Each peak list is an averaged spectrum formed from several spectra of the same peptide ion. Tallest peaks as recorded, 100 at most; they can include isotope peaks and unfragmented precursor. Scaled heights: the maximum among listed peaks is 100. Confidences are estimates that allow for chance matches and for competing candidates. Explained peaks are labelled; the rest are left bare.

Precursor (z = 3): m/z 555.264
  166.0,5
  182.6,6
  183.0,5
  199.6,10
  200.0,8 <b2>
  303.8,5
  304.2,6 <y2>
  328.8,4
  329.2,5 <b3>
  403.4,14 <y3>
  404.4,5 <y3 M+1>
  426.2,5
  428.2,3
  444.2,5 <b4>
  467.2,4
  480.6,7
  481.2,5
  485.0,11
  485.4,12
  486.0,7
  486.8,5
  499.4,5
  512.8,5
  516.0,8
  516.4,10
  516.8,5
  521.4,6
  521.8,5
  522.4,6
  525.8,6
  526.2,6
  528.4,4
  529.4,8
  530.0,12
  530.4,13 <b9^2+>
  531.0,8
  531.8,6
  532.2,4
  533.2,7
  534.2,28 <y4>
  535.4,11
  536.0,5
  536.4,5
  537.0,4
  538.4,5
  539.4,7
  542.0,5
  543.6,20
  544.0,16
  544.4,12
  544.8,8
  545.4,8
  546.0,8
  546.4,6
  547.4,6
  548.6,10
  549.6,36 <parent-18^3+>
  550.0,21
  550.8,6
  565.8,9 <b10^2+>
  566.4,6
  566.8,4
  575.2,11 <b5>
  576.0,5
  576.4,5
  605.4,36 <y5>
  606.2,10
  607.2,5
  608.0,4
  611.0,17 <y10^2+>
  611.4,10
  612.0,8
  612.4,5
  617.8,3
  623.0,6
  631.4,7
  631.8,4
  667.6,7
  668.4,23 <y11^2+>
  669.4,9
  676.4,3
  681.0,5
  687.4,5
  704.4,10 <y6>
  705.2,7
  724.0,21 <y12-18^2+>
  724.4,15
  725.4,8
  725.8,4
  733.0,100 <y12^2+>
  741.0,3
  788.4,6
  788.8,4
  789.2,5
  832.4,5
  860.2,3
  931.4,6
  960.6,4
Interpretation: AQEDMKEQVAMVER, 99%
Modifications: none
Chemical formula: C67H114N20O25S2
Calculated monoisotopic mass: 1662.7705 Da
Intensity explained: 39%
Order not fixed by the main ion series: A1-Q2, K6-Q8, E13-R14

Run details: Source species: Danio rerio. The fragmentation method was CID. The fragment scans are low resolution (about ±0.5 m/z).